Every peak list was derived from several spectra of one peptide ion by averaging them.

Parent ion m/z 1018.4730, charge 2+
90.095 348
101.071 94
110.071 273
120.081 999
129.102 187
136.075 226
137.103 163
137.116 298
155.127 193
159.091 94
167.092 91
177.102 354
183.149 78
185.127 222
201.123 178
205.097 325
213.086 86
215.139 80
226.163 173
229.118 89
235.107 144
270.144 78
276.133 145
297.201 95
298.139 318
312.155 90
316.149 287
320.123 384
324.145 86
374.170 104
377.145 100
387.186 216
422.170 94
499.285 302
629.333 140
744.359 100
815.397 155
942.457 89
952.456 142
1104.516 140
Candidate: GFDFGVFQWHADGSSTAAK(+8.01) (prob. 99%)
Modifications: a heavy SILAC label on K19 | Calculated mass: 2034.9315 Da | Share of listed intensity explained: 52% | Bonds covered: 9 of 18 | Protein match: Leucine-specific-binding protein (livK, P04816) | Order taken from the database: G1-F2, F4-W9, G13-T16
Assignments:
155.127 → y1+
226.163 → y2+
297.201 → y3+
629.333 → y7+
744.359 → y8+
815.397 → y9+
952.456 → y10+
205.097 → b2+
320.123 → b3+
137.116 → y1-H2O+
177.102 → a2+
276.133 → internal FQ
324.145 → internal WH
101.071 → Imm-Q
110.071 → Imm-H
120.081 → Imm-F
159.091 → Imm-W

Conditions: Sampled organism(s): Escherichia coli. Spectra were acquired by HCD fragmentation.